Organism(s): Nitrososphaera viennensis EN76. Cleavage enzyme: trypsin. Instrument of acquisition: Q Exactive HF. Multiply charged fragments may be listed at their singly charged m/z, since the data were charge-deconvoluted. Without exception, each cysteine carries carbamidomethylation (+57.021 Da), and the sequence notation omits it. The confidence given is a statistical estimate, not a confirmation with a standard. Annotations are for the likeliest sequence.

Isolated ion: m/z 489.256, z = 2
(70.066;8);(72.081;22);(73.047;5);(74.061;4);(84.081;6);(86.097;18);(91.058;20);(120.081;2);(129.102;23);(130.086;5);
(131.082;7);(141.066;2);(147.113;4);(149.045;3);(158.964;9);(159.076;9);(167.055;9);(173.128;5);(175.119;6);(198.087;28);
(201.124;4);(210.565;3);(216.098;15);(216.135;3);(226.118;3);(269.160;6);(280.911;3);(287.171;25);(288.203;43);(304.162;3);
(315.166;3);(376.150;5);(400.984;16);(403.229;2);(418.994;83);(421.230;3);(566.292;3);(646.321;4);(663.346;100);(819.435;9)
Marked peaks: [(175.119, "y1 +R"), (288.203, "y2 +I"), (403.229, "y3 +D"), (566.292, "y4 +Y"), (663.346, "y5 +P"), (819.435, "y7 +GV"), (159.076, "b2 +AS"), (216.098, "b3 +G"), (315.166, "b4 +V"), (646.321, "y5-NH3"), (141.066, "b2-H2O"), (198.087, "b3-H2O"), (131.082, "a2"), (287.171, "a4"), (376.150, "int PYD"), (70.066, "immonium P"), (72.081, "immonium V"), (86.097, "immonium L/I")]
Candidate: ASGVPYDIR
How sure: secure
Mods: none; Formula: C43H68N12O14; Monoisotopic mass: 976.4978 Da; Share of listed intensity explained: 59%; Cleavages seen: 7 of 8; Organism: Nitrososphaera viennensis; Precursor neutral mass: 976.497 Da